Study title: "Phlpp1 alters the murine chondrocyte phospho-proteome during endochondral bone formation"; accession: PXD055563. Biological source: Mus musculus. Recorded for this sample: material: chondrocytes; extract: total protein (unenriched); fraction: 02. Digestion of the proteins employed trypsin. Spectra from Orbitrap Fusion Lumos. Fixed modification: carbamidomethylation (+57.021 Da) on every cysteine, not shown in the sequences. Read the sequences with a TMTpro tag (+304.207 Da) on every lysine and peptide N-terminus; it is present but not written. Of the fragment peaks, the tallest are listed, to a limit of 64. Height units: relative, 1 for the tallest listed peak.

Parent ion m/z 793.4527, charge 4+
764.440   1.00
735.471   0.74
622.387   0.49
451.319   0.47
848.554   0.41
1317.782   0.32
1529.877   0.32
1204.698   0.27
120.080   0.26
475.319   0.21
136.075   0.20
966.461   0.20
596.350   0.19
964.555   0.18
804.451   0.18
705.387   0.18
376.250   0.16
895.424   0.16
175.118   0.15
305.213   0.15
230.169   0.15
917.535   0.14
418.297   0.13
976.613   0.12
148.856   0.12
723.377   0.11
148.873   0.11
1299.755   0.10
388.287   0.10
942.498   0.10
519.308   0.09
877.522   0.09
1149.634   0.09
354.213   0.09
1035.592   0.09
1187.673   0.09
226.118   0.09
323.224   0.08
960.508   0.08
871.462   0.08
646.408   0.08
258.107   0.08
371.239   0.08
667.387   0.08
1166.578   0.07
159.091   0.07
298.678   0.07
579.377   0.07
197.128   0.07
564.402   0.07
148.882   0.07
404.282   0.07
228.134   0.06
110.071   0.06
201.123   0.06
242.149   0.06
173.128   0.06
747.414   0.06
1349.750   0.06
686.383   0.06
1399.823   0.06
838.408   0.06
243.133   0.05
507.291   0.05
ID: AVFLLQNNLVELYSLNASLPAPQPVR (confidence 99%)
Modified residues: only the fixed ones; Elemental formula: C140[13C]7H237N35[15N]2O40; Precursor error: -0.2 ppm; Intensity explained: 64%; Bond coverage: 18 of 25; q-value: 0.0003; Protein: WD repeat-containing protein 3 (Wdr3, Q8BHB4); Organism: Mus musculus; Order not fixed by the main ion series: V10-Y13, S14-L15, P22-Q23, P24-V25
Annotated peaks: 120.08 is imm(F); 136.08 is imm(Y); 173.13 is int SL-CO; 175.12 is y1; 197.13 is int PV; 201.12 is int SL; 226.12 is int PQ; 228.13 is int NL; 242.15 is int LQ; 243.13 is int EL; 298.68 is y5++; 305.21 is intact tag; 354.21 is y3-NH3; 371.24 is y3; 376.25 is b1; 475.32 is b2; 596.35 is y5; 622.39 is b3; 667.39 is y6; 735.47 is b4; 747.41 is y7-NH3; 764.44 is y7; 804.45 is y15-H2O++; 848.55 is b5; 877.52 is y8; 964.56 is y9; 976.61 is b6; 1035.59 is y10; 1149.63 is y11; 1187.67 is b8-NH3; 1204.70 is b8; 1317.78 is b9; 1349.75 is y13; 1399.82 is b10-NH3